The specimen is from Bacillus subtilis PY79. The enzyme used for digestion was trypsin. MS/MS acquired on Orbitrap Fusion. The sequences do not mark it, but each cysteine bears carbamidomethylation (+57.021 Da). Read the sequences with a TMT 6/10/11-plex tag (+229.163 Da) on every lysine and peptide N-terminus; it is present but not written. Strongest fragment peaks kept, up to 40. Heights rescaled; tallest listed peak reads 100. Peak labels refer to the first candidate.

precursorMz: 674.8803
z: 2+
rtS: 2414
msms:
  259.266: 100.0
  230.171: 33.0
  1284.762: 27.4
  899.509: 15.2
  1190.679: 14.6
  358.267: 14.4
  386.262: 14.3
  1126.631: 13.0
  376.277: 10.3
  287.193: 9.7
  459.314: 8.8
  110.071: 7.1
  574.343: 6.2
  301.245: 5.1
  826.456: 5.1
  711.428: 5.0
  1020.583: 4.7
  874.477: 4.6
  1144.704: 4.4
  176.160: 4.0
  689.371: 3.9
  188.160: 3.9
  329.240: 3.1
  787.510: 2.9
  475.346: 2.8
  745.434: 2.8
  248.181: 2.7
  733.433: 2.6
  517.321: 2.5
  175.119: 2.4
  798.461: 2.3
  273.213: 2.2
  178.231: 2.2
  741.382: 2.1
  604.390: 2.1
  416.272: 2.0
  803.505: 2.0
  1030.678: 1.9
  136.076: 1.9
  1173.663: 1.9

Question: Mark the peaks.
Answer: {"230.171": "tag ion", "287.193": "b1", "358.267": "a2", "376.277": "y1", "386.262": "b2", "459.314": "y2-64", "574.343": "y3-64", "689.371": "y4-64", "711.428": "b5", "798.461": "a6", "826.456": "b6", "899.509": "y6-64"}

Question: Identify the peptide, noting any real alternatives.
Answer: GVPLDDM[+15.9949]K
Confidence: 0.99

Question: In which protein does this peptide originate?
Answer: Gamma-D-glutamyl-L-lysine dipeptidyl-peptidase (ykfC, O35010), residues 228 to 235.

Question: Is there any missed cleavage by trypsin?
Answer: No.

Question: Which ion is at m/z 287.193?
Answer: It is b1 at m/z 287.193: the first residue (G), charge 1+.